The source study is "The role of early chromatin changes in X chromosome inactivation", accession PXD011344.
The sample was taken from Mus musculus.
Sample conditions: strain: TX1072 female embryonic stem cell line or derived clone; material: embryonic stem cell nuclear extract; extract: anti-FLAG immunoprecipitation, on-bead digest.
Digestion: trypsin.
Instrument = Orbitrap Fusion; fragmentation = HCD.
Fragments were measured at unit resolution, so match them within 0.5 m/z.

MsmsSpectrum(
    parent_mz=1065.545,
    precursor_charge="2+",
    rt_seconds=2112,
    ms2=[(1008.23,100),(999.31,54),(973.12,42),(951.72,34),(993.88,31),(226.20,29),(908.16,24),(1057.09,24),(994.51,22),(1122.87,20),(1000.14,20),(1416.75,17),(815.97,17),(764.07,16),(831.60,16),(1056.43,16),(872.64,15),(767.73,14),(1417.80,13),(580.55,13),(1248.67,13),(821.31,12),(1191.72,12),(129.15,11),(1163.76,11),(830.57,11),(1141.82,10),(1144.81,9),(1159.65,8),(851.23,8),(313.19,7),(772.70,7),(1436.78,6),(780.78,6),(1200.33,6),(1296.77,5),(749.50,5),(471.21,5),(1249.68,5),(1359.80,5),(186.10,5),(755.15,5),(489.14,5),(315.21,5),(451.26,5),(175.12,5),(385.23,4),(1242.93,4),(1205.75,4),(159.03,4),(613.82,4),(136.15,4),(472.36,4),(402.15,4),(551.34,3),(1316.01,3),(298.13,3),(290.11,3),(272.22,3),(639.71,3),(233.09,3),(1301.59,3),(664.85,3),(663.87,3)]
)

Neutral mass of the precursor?
From (m/z − 1.00728) × 2 we get 2129.075 Da.

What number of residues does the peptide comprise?
The peptide is 21 residues long.

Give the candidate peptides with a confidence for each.
ANESSPKPAGPPPERDIASLP [high]

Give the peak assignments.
[(1008.23, "b20++"), (999.31, "b20-H2O++"), (973.12, "y19++"), (951.72, "b19++"), (908.16, "b18++"), (1416.75, "y14"), (815.97, "b16++"), (764.07, "y15-H2O++"), (1056.43, "parent-H2O++"), (872.64, "b17++"), (1417.80, "y14 iso1"), (1248.67, "y12"), (1191.72, "y11"), (471.21, "b5-H2O"), (1249.68, "y12 iso1"), (1359.80, "b14"), (186.10, "b2"), (489.14, "b5"), (315.21, "b3"), (385.23, "b4-NH3"), (402.15, "b4"), (1301.59, "y13-H2O")]

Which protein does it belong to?
Allograft inflammatory factor 1-like (Aif1l, Q9EQX4), residues 130 to 150.